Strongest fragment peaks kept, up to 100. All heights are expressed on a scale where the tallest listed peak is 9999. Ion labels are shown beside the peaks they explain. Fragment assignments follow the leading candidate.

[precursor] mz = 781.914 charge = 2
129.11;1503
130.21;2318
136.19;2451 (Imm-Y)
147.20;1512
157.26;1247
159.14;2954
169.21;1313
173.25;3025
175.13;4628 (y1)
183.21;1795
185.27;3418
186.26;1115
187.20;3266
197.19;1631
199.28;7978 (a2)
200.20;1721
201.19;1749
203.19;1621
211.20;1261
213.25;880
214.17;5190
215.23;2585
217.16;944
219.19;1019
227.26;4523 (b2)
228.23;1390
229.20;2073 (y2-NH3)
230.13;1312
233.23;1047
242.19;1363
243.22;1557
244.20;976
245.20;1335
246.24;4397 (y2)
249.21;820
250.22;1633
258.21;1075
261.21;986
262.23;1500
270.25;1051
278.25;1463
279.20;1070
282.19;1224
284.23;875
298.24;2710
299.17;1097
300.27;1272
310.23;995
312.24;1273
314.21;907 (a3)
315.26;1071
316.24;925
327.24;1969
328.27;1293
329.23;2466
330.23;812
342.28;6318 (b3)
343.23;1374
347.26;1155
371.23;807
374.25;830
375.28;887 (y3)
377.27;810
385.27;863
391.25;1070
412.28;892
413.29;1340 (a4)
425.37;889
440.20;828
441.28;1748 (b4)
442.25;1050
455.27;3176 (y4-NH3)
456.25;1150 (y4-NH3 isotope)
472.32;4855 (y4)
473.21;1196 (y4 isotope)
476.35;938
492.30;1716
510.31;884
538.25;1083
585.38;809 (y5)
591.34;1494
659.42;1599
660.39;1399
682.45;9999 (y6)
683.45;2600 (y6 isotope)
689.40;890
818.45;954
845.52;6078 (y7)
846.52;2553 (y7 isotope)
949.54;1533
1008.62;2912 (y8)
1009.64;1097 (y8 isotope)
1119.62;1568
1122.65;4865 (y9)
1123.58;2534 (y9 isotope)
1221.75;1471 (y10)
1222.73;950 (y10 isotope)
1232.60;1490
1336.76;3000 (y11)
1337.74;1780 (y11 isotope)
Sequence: IIDVNYYPIPEAR (99%)
PTMs: none | Molecular formula: C73H111N17O21 | Theoretical neutral mass: 1561.8140 Da | Share of listed intensity explained: 46% | Bonds covered: 11 of 12 | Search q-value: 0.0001 | Protein: Ribonucleoside-diphosphate reductase (LOC725673, A0A7M7MKN8)

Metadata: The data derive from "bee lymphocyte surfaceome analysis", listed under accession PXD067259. The sample was taken from Apis mellifera. The study maps the cell surface proteome (surfaceome) of honey bee hemocytes to catalogue proteins that mediate immune cell interactions. Hemocytes were shaved with trypsin to release surface peptides, which were analysed by shotgun proteomics alongside transcriptomics. Conditions of this sample: material: hemocytes; extract: cell-surface tryptic shaving peptides. The digesting enzyme was trypsin. Setup: Orbitrap Exploris 240, HCD. Fragment tolerance: 0.5 m/z.